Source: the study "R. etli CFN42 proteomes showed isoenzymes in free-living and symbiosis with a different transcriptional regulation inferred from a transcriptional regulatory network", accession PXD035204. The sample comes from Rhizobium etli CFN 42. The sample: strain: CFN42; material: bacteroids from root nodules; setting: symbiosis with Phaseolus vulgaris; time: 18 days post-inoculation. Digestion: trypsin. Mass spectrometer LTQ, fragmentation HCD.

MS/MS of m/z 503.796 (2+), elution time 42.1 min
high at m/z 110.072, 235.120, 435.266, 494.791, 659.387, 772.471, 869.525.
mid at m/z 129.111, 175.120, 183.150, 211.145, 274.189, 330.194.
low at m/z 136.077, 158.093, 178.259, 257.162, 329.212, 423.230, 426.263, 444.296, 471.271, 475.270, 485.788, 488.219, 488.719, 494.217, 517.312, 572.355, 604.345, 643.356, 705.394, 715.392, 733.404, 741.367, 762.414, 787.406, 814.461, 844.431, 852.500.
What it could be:
1. HPLSQGLVR | 99%
Matched intensity: 89%
Backbone bonds with an ion: 7 of 8
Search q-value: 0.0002
Protein match: Cation transport ATPase protein (RHE_PD00290, Q8KLH2)
Neutral mass: 1005.577 Da
Annotated peaks:
y1	175.120
y2	274.189
y4	444.296
y5	572.355
y6	659.387
y6^2	330.194
y7	772.471
y8	869.525
y8^2	435.266
b2	235.120
b7	733.404
y1-NH3	158.093
y2-NH3	257.162
y8-NH3	852.500
y8-H2O^2	426.263
b7-H2O	715.392
b8-H2O	814.461
p-H2O^2	494.791
internal-PL-CO	183.150
internal-PL	211.145
immonium H	110.072